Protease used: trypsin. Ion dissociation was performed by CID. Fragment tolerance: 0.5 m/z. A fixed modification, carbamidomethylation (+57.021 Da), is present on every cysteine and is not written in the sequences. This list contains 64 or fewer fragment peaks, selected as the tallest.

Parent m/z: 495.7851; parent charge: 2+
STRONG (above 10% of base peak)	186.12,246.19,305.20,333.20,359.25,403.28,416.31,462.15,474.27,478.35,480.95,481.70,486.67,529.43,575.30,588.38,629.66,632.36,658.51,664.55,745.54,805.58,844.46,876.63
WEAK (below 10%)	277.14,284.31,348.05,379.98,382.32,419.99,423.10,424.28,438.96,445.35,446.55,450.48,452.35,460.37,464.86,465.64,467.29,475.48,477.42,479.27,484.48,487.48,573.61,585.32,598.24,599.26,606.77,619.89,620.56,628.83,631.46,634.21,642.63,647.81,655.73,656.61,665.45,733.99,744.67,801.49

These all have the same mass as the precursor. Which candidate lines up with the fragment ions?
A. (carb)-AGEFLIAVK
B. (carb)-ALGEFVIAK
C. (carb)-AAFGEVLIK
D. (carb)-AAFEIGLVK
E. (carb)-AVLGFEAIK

Best fit: D

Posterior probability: 0.85
Peak labels:
  246.19 y2
  359.25 y3
  416.31 y4
  529.43 y5
  658.51 y6
  805.58 y7
  403.28 y7^2
  876.63 y8
  438.96 y8^2
  186.12 b2
  333.20 b3
  462.15 b4
  575.30 b5
  632.36 b6
  745.54 b7
  844.46 b8
  305.20 a3
  486.67 prec-18^2